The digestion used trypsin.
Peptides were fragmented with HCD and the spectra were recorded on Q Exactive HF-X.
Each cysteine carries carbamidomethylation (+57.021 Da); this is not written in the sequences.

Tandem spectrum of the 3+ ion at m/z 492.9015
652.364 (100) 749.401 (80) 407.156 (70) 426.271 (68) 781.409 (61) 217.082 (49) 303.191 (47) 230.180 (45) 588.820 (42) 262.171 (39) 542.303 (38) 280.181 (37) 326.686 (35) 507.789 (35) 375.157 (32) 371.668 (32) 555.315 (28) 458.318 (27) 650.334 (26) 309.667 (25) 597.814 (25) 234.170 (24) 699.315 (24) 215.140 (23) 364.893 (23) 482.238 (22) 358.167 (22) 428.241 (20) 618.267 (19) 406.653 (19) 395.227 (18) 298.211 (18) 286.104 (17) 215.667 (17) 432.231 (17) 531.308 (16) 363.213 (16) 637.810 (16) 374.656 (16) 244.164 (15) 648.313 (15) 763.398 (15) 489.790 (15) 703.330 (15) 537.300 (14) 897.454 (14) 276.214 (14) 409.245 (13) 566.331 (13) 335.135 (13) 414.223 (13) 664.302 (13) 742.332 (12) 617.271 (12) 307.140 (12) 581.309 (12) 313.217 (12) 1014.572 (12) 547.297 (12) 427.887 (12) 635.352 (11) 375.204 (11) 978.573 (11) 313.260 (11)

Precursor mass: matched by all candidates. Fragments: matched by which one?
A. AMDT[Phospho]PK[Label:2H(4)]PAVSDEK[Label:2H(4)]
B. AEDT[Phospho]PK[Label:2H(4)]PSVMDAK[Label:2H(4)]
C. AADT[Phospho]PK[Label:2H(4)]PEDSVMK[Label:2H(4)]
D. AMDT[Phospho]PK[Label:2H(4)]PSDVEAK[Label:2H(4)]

Answer: A

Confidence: 0.99
Peak assignments: 262.171 y2-H2O, 280.181 y2, 375.204 y7^2, 482.238 y4, 489.790 y9^2, 531.308 y10-H3PO4^2, 581.309 y5, 588.820 y11-H3PO4^2, 637.810 y11^2, 703.330 y12^2, 749.401 y7, 978.573 y9